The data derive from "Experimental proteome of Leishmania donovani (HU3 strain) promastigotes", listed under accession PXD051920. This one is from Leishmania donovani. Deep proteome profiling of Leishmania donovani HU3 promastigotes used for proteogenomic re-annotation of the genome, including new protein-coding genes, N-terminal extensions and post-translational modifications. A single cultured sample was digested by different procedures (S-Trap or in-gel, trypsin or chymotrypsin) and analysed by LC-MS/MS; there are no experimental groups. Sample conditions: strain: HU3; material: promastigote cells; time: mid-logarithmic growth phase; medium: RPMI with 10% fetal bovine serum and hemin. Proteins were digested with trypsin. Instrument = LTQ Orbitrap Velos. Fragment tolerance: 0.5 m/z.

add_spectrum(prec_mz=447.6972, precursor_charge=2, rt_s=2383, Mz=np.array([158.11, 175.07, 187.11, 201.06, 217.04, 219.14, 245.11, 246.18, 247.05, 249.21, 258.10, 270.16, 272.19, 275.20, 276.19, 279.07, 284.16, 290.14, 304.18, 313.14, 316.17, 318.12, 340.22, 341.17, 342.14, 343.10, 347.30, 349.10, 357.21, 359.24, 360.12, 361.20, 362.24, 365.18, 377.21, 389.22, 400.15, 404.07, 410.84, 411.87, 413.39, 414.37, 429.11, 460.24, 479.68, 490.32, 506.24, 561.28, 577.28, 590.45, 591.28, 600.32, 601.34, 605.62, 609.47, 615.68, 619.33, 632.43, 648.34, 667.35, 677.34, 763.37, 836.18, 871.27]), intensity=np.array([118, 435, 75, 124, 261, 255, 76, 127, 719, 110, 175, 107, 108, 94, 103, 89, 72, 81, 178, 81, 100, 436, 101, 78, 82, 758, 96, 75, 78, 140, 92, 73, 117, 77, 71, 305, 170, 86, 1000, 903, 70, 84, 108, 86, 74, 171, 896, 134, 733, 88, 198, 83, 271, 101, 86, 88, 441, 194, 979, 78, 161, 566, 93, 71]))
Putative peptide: MDAAAMER
How sure: confident
Runners-up: none in contention
Error: +7.1 ppm | Explained intensity: 43% | Backbone bonds with an ion: 7 of 7
Peak assignments: 158.11 -> y1-17, 175.07 -> y1, 219.14 -> a2, 247.05 -> b2, 290.14 -> a3, 304.18 -> y2, 318.12 -> b3, 389.22 -> b4, 460.24 -> b5, 506.24 -> y4, 577.28 -> y5, 591.28 -> b6, 648.34 -> y6, 763.37 -> y7